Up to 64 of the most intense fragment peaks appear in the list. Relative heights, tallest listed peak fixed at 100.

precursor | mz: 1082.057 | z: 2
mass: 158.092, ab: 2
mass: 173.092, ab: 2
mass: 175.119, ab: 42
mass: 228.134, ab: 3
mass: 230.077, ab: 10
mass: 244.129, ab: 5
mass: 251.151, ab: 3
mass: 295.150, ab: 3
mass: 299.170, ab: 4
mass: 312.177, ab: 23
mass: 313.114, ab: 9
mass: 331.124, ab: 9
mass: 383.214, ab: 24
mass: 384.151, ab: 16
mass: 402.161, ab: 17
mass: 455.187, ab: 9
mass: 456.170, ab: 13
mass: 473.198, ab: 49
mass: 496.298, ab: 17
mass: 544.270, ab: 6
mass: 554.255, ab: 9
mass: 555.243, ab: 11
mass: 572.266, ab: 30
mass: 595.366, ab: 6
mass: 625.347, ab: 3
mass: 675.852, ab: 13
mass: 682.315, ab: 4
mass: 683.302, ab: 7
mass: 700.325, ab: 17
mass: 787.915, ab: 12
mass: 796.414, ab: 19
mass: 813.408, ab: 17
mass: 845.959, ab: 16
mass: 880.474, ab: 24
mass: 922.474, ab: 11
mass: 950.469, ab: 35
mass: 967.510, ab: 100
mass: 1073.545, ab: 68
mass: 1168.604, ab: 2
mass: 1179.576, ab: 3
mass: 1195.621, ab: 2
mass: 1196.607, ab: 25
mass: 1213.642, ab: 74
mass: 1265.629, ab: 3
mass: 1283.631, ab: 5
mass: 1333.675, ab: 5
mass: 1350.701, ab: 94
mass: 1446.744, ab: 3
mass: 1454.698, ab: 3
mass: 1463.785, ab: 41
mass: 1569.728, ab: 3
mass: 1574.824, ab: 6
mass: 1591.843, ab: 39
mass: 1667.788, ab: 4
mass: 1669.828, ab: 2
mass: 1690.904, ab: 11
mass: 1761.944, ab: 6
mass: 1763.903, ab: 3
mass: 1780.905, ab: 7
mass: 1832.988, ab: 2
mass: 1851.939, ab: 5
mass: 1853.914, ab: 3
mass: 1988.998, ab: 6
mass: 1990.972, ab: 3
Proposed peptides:
* NDTAAVQLHFVSGNNVLAHR: 0.99
PTMs: none
Chemical formula: C93H147N31O29
Theoretical neutral mass: 2162.0981 Da
Matched intensity: 96%
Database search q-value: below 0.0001
From protein: Msx2-interacting protein (Spen, Q62504)
Position in protein: 3497-3516
Organism: Mus musculus
Neutral mass: 2162.099 Da
Identified fragments: y1 (175.119), y2 (312.177), y3 (383.214), y4 (496.298), y5 (595.366), y8 (880.474), y9 (967.510), y11 (1213.642), y12 (1350.701), y12 2+ (675.852), y13 (1463.785), y14 (1591.843), y15 (1690.904), y15 2+ (845.959), y16 (1761.944), y17 (1832.988), b2 (230.077), b3 (331.124), b4 (402.161), b5 (473.198), b6 (572.266), b7 (700.325), b8 (813.408), b9 (950.469), b11 (1196.607), b12 (1283.631), b14 (1454.698), b17 (1780.905), b18 (1851.939), b19 (1988.998), y1-NH3 (158.092), y2-NH3 (295.150), y11-H2O (1195.621), y12-NH3 (1333.675), y14-NH3 (1574.824), y14-NH3 2+ (787.915), b3-H2O (313.114), b4-H2O (384.151), b5-H2O (455.187), b5-NH3 (456.170), b6-H2O (554.255), b6-NH3 (555.243), b7-H2O (682.315), b7-NH3 (683.302), b11-NH3 (1179.576), b12-H2O (1265.629), a6 (544.270), a9 (922.474), a11 (1168.604), parent-NH3 2+ (1073.545), int(TA) (173.092), int(VQ) (228.134), int(TAA) (244.129), int(LH) (251.151), int(AVQ) (299.170)

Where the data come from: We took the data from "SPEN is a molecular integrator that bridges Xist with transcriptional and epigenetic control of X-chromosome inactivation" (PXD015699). Sample source (organism): Mus musculus. Sample details: material: nuclear extract; extract: GFP-trap immunoprecipitate. Cleaved with trypsin. Instrument used: Q Exactive HF-X. Fragmentation used: HCD.